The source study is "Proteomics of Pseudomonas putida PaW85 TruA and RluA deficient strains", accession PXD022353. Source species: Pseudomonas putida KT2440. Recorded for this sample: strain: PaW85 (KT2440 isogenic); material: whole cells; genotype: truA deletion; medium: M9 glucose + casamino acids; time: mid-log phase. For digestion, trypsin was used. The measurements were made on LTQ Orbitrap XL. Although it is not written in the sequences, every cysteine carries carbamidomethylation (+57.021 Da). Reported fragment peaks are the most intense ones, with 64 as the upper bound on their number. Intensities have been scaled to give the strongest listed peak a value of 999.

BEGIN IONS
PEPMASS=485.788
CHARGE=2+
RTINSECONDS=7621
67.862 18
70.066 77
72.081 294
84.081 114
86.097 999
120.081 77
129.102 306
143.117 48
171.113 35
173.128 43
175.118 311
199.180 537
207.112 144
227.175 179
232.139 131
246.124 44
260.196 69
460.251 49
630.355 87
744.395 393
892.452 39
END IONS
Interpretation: LINGLLDGR
Assignment confidence: high
Elemental formula: C42H75N13O13
Calculated mass: 969.5607 Da
Matched intensity: 69%
Protein match: Outer membrane protein, OmpA family (PP_1087, Q88NW6)
Position in protein: 122-130
Protein's organism: Pseudomonas putida
Precursor neutral mass: 969.561 Da
Residues the ladder does not order: G4-L5, L6-D7
Fragment matches:
175.118 → y1
232.139 → y2
460.251 → y4
630.355 → y6
744.395 → y7
227.175 → b2
199.180 → a2
143.117 → int(GL-CO)
171.113 → int(GL)
86.097 → immonium L/I